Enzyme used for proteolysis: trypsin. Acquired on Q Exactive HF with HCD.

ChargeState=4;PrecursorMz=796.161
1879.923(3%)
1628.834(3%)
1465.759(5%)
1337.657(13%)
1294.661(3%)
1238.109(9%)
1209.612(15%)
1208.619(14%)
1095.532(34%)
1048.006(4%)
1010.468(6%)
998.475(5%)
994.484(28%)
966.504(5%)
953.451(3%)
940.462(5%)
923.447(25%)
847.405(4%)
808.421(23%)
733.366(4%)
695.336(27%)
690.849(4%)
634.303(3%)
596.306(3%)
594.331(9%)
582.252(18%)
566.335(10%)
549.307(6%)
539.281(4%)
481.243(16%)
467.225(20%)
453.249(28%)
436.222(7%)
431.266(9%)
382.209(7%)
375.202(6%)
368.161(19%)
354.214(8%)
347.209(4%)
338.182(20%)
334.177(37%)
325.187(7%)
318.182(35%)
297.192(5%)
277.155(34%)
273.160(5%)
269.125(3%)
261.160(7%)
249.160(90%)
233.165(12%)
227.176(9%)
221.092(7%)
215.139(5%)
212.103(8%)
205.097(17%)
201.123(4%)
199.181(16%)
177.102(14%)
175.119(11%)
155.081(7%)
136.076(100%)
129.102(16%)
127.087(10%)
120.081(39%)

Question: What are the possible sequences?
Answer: LYGFILGPGGLVDHNYKELTADIIDEYR, probability 0.99

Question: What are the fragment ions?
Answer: imm(F) (120.081); int GP-CO (127.087); imm(Y) (136.076); int GP (155.081); y1 (175.119); int GF-CO (177.102); int IL-CO (199.181); int GF (205.097); int GPG (212.103); int LT (215.139); int YG (221.092); int IL (227.176); int FI-CO (233.165); a2 (249.160); int FI (261.160); int GPGG (269.125); b2 (277.155); int GFI (318.182); int LGPG (325.187); b3 (334.177); y2 (338.182); int YGF (368.161); int GFIL (431.266); a4 (453.249); y3 (467.225); b4 (481.243); int PGGLVD (539.281); a5 (566.335); y4 (582.252); b5 (594.331); y5 (695.336); y6 (808.421); y7 (923.447); y15++ (940.462); y8 (994.484); y9 (1095.532); y10 (1208.619); y21++ (1209.612); y22++ (1238.109); y23++ (1294.661); y11 (1337.657); y12 (1465.759); y15 (1879.923)

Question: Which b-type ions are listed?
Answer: b2, b3, b4 and b5.

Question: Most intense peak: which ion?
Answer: m/z 136.076 is identified as imm(Y), representing the immonium ion of tyrosine.

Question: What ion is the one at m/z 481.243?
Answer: That peak, m/z 481.243, is b4: the first 4 residues (LYGF), charge 1+.

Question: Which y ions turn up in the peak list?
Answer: y1, y2, y3, y4, y5, y6, y7, y8, y9, y10, y11, y12, y15, y21, y22 and y23.